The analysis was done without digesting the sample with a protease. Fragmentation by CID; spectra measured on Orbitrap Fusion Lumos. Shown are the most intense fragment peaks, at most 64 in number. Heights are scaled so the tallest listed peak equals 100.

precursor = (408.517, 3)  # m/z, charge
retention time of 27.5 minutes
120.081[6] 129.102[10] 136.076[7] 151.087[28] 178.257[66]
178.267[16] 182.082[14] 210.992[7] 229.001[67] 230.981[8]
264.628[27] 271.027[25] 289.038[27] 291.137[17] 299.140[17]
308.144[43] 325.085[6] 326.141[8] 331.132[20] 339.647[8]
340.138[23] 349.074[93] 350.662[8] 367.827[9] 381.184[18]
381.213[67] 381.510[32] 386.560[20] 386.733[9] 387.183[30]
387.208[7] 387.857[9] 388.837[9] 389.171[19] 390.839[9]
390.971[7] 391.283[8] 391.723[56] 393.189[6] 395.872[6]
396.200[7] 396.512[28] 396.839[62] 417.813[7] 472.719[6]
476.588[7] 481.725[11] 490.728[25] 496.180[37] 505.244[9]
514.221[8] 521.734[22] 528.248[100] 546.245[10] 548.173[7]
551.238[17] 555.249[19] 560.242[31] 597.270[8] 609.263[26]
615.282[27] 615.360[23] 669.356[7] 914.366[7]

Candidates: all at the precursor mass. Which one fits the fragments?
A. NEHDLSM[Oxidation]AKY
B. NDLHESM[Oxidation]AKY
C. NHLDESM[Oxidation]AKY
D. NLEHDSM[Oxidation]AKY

NEHDLSM[Oxidation]AKY, labeled A.

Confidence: 99%
Ion assignments:
  182.08 y1
  381.21 y3
  528.25 y4
  264.63 y4++
  615.28 y5
  308.14 y5++
  490.73 y8++
  555.25 y9++
  496.18 b4
  609.26 b5
  914.37 b8
  521.73 b9++
  597.27 y5-H2O
  299.14 y5-H2O++
  481.73 y8-H2O++
  546.25 y9-H2O++
  339.65 b6-H2O++
  340.14 b6-NH3++
  387.18 precursor-CH4SO+++
  136.08 imm Y